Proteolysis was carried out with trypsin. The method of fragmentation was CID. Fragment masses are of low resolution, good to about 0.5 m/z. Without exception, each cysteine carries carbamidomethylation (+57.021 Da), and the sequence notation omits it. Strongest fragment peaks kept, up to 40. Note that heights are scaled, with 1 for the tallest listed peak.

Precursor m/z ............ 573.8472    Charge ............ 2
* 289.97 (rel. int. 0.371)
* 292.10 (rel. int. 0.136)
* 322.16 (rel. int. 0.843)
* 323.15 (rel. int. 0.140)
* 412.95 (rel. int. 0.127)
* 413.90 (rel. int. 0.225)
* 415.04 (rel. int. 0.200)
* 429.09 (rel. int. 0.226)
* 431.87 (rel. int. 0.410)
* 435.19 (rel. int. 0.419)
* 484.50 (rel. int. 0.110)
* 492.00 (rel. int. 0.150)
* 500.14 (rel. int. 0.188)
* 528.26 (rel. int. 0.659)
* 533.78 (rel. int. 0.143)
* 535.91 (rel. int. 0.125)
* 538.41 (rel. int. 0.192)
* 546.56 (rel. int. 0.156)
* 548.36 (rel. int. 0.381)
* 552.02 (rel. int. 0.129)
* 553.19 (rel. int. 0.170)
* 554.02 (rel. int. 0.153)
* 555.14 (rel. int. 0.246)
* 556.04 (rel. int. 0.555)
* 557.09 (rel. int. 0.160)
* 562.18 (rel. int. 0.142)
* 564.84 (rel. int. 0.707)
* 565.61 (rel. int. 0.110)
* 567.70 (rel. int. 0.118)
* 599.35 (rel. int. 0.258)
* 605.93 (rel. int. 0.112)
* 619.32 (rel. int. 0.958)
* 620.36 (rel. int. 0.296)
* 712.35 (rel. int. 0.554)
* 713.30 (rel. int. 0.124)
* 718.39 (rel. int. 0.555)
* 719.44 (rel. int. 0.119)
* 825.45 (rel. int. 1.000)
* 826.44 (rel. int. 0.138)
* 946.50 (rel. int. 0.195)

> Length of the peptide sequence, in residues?
Number of residues: 10.

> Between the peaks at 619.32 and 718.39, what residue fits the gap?
Difference 99.07, in line with valine (V) (residue mass 99.07).

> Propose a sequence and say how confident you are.
1. ISDLVALLFR	99%

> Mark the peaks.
{"322.16": "y2", "429.09": "b4", "435.19": "y3", "528.26": "b5", "548.36": "y4", "564.84": "p-H2O²⁺", "599.35": "b6", "619.32": "y5", "620.36": "y5 isotope", "712.35": "b7", "713.30": "b7 isotope", "718.39": "y6", "719.44": "y6 isotope", "825.45": "b8", "826.44": "b8 isotope", "946.50": "y8"}

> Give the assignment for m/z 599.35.
Identity of m/z 599.35: b6 - the first 6 residues (ISDLVA), charge 1+.

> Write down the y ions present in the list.
y2, y3, y4, y5, y6 and y8.

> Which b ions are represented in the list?
b4, b5, b6, b7 and b8.

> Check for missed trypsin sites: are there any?
None were missed.